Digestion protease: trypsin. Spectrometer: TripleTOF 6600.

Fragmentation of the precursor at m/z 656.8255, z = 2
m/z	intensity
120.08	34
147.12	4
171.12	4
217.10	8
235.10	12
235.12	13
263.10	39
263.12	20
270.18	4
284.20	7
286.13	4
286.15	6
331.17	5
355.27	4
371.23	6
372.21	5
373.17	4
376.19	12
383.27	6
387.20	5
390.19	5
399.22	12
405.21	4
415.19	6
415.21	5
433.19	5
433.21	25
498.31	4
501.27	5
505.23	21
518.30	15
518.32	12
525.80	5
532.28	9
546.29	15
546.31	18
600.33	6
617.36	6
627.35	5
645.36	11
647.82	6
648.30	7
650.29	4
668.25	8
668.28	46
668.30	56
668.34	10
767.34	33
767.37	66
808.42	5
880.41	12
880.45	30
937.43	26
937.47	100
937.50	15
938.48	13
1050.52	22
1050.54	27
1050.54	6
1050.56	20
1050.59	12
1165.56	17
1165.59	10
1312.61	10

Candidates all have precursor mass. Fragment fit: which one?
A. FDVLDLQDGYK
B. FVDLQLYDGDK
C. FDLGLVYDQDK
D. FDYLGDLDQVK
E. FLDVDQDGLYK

Pick C, FDLGLVYDQDK. In terms of matched b and y ions, the counts are 5 for A, 2 for B, 16 for C, 5 for D and 4 for E.

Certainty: almost certain, 99%
Peak annotations:
120.08: imm(F)
147.12: y1
235.10: a2
263.10: b2
270.18: internal-GLV
284.20: internal-LGL
373.17: y3-NH3
376.19: b3
390.19: y3
415.21: b4-H2O
433.21: b4
505.23: y4
518.30: a5
525.80: y9++
546.29: b5
617.36: a6
627.35: b6-H2O
645.36: b6
647.82: prec-H2O++
648.30: prec-NH3++
650.29: y5-H2O
668.28: y5
767.37: y6
808.42: b7
880.45: y7
937.47: y8
938.48: y8 13C
1050.54: y9
1165.59: y10